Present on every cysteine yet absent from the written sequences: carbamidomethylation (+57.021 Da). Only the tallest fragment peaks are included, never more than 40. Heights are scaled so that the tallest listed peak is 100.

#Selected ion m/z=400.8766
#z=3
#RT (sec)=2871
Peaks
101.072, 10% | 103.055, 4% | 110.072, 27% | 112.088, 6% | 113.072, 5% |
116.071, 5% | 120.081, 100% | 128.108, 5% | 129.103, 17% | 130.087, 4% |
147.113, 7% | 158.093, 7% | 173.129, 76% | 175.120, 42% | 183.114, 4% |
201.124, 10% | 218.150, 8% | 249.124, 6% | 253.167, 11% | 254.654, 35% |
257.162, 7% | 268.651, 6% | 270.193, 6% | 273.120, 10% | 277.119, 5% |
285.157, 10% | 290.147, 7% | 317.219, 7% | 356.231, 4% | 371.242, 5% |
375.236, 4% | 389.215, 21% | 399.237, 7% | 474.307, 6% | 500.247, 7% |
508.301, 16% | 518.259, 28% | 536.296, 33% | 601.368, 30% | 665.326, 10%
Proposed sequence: LREHFEVDR
Chance of being right: 99%
Other contenders: none close
Formula: C52H81N17O16; Monoisotopic mass: 1199.6047 Da; Mass error: +2.7 ppm; Matched intensity: 58%; Bonds covered: 7 of 8; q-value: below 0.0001; Order taken from the database: L1-R2
Annotation:
  175.120 y1
  290.147 y2
  389.215 y3
  518.259 y4
  665.326 y5
  270.193 b2
  399.237 b3
  536.296 b4
  268.651 b4²⁺
  158.093 y1-NH3
  273.120 y2-NH3
  500.247 y4-H2O
  253.167 b2-NH3
  371.242 a3
  508.301 a4
  249.124 int FE-CO
  277.119 int FE
  110.072 imm H
  112.088 imm R-NH3
  120.081 imm F

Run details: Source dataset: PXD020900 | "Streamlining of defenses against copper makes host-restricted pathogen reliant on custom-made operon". The sample was obtained from Bordetella bronchiseptica. Experimental condition: material: cells; medium: Stainer-Scholte medium. The protein sample was treated with trypsin for digestion. Acquisition was done on Q Exactive.